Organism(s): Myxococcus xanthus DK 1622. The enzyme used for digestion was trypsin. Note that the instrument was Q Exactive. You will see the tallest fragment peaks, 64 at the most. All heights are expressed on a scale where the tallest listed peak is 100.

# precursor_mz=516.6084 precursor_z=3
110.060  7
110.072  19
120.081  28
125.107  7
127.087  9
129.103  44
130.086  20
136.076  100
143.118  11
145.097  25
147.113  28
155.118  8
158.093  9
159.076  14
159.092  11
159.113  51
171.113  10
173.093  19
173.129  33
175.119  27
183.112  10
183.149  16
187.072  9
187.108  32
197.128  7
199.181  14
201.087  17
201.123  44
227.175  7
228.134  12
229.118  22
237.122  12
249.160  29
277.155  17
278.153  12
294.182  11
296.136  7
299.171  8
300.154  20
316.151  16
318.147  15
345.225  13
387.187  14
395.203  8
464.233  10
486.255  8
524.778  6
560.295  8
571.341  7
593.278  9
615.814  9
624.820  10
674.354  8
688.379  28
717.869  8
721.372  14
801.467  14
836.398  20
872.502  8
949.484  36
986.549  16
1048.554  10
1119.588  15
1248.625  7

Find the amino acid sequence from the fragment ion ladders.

The precursor ion at m/z 516.6084 carries charge 3+, so its neutral mass is 1546.803 Da.

Stepping through the y ions from the C-terminus, beginning from water plus a proton (19.018):
y1 147.113: +128.095 = K
y2 278.153: +131.040 = M
y3 464.233: +186.080 = W
y4 593.278: +129.045 = E
y5 721.372: +128.094 = K
y6 836.398: +115.026 = D
y7 949.484: +113.086 = L/I
y8 1048.554: +99.070 = V
y9 1119.588: +71.034 = A
y10 1248.625: +129.037 = E
From the last y ion up to MH+: 299.19 = a gap, left open

Putting the steps together: {299.19}EAVLDKEWMK. This is not a full sequence. L stands for leucine or isoleucine, which have the same mass.

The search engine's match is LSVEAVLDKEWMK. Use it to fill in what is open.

LSV weighs 299.185, for the gap of 299.19.
The whole peptide comes to 1546.807 Da, against 1546.803 measured.

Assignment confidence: almost certain
Peaks accounted for:
129.10	y1-H2O
130.09	y1-NH3
147.11	y1
159.09	immonium W
173.13	a2
183.11	b2-H2O
201.12	b2
278.15	y2
300.15	internal VEA
316.15	internal SVE
387.19	internal SVEA
464.23	y3
486.26	internal LDKE
524.78	y8(2+)
560.30	y9(2+)
593.28	y4
615.81	y10-H2O(2+)
624.82	y10(2+)
674.35	y11(2+)
717.87	y12(2+)
721.37	y5
836.40	y6
949.48	y7
1048.55	y8
1119.59	y9
1248.63	y10
Further peaks fit a co-eluting peptide: ATYLLNALGTHVFK (3+, m/z 516.62): b2 173.09, y2 294.18, y6 688.38, y7 801.47, y8 872.50, y9 986.55